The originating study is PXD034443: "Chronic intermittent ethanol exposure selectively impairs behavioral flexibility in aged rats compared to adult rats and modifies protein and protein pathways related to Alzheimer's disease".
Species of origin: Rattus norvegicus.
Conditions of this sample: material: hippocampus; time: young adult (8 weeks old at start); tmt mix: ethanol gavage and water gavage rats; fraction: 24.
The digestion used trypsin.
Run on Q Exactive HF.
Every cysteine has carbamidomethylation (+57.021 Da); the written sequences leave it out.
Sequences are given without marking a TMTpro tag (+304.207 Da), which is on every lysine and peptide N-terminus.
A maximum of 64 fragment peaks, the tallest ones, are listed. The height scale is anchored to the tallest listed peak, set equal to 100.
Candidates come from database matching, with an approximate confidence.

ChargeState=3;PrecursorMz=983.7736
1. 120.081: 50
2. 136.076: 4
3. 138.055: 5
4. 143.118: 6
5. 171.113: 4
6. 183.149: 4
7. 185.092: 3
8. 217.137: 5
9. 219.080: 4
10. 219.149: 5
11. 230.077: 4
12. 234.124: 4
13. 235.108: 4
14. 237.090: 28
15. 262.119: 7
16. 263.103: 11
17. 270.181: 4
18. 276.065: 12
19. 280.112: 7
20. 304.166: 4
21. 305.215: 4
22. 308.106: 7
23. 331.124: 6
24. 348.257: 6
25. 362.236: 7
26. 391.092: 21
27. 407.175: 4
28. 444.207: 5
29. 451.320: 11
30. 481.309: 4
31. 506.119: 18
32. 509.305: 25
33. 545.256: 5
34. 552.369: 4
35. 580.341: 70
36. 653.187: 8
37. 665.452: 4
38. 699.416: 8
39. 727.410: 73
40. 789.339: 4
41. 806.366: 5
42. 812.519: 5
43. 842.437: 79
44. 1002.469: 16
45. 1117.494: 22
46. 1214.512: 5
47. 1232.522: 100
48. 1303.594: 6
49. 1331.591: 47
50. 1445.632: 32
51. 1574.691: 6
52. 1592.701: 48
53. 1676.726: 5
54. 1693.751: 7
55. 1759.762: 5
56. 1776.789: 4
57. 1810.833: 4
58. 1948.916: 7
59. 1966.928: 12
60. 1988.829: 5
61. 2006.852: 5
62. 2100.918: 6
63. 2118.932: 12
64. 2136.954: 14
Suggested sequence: GFAFDCDDVNFTTDNLCFVGLMS (firm)
PTMs: only the fixed ones
Formula: C123[13C]7H190N28[15N]2O42S3
Monoisotopic mass: 2948.2992 Da
Precursor mass error: -0.1 ppm
Explained intensity: 87%
Backbone bonds with an ion: 14 of 22
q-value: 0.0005
Source protein: Sodium/potassium-transporting ATPase subunit alpha-3 (Atp1a3, P06687)
Residues: 558-580
Organism: Rattus norvegicus
Measured neutral mass: 2948.299 Da
Peptide ends: one end was not made by the enzyme
What each peak is:
1. 120.081: 50 [immonium F]
2. 136.076: 4 [none]
3. 138.055: 5 [none]
4. 143.118: 6 [internal GL-CO]
5. 171.113: 4 [internal GL]
6. 183.149: 4 [none]
7. 185.092: 3 [none]
8. 217.137: 5 [none]
9. 219.080: 4 [y2-H2O]
10. 219.149: 5 [none]
11. 230.077: 4 [internal DN]
12. 234.124: 4 [internal NF-CO]
13. 235.108: 4 [internal FD-CO]
14. 237.090: 28 [y2]
15. 262.119: 7 [internal NF]
16. 263.103: 11 [internal FD]
17. 270.181: 4 [internal VGL]
18. 276.065: 12 [internal DC]
19. 280.112: 7 [internal CF-CO]
20. 304.166: 4 [internal FVG]
21. 305.215: 4 [intact tag]
22. 308.106: 7 [internal CF]
23. 331.124: 6 [internal TDN]
24. 348.257: 6 [none]
25. 362.236: 7 [b1]
26. 391.092: 21 [internal DCD]
27. 407.175: 4 [internal CFV]
28. 444.207: 5 [internal TDNL]
29. 451.320: 11 [none]
30. 481.309: 4 [a2]
31. 506.119: 18 [internal DCDD]
32. 509.305: 25 [b2]
33. 545.256: 5 [none]
34. 552.369: 4 [none]
35. 580.341: 70 [b3]
36. 653.187: 8 [none]
37. 665.452: 4 [none]
38. 699.416: 8 [a4]
39. 727.410: 73 [b4]
40. 789.339: 4 [none]
41. 806.366: 5 [none]
42. 812.519: 5 [none]
43. 842.437: 79 [b5]
44. 1002.469: 16 [b6]
45. 1117.494: 22 [b7]
46. 1214.512: 5 [b8-H2O]
47. 1232.522: 100 [b8]
48. 1303.594: 6 [a9]
49. 1331.591: 47 [b9]
50. 1445.632: 32 [b10]
51. 1574.691: 6 [b11-H2O]
52. 1592.701: 48 [b11]
53. 1676.726: 5 [b12-NH3]
54. 1693.751: 7 [b12]
55. 1759.762: 5 [none]
56. 1776.789: 4 [b13-H2O]
57. 1810.833: 4 [none]
58. 1948.916: 7 [none]
59. 1966.928: 12 [none]
60. 1988.829: 5 [none]
61. 2006.852: 5 [b15-NH3]
62. 2100.918: 6 [none]
63. 2118.932: 12 [b16-H2O]
64. 2136.954: 14 [b16]